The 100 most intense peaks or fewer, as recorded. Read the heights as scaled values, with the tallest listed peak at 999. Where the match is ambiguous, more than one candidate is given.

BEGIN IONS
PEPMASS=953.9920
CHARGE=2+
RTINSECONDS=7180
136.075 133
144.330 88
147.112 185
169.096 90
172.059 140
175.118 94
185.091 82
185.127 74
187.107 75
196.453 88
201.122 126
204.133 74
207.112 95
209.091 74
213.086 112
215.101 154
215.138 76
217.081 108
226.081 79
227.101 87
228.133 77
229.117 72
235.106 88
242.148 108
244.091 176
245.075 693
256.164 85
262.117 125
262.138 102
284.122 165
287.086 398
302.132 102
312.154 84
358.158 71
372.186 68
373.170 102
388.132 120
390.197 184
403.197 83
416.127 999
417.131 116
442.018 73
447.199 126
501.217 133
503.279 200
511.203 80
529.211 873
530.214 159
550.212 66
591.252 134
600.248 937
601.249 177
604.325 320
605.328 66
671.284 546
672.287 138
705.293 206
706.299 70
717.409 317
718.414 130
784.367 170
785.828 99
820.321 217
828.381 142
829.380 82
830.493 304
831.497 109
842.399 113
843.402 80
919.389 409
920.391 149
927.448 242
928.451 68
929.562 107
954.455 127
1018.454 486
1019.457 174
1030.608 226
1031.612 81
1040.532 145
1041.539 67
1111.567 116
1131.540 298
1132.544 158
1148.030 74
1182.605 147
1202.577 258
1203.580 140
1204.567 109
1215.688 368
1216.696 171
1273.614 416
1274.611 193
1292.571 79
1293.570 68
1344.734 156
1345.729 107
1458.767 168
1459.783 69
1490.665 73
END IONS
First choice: VDSFNEGQTVILTLQDK - 99%
Error: +0.6 ppm | Backbone bonds with an ion: 14 of 16 | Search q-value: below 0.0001 | Protein: Spliceosome associated factor 1, recruiter of U4/U6.U5 tri-snRNP (sart1, A0A671YAQ5) | Protein positions: 240-256 | Observed mass: 1905.969 Da | Order not shown by the fragments: V1-D2, G7-Q8
Annotation: 147.112 y1, 187.107 a2, 215.101 b2, 262.138 y2, 284.122 b3-H2O, 302.132 b3, 372.186 y3-H2O, 373.170 y3-NH3, 390.197 y3, 503.279 y4, 604.325 y5, 605.328 y5+i, 717.409 y6, 718.414 y6+i, 830.493 y7, 831.497 y7+i, 929.562 y8, 1030.608 y9, 1031.612 y9+i, 1215.688 y11, 1216.696 y11+i, 1344.734 y12, 1345.729 y12+i, 1458.767 y13, 1459.783 y13+i

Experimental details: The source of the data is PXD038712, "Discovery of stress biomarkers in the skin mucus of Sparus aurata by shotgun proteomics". Sampled organism(s): Sparus aurata. The sample: material: skin mucus; treatment: hypoxia. The enzyme used for digestion was trypsin. Acquisition was done on Q Exactive.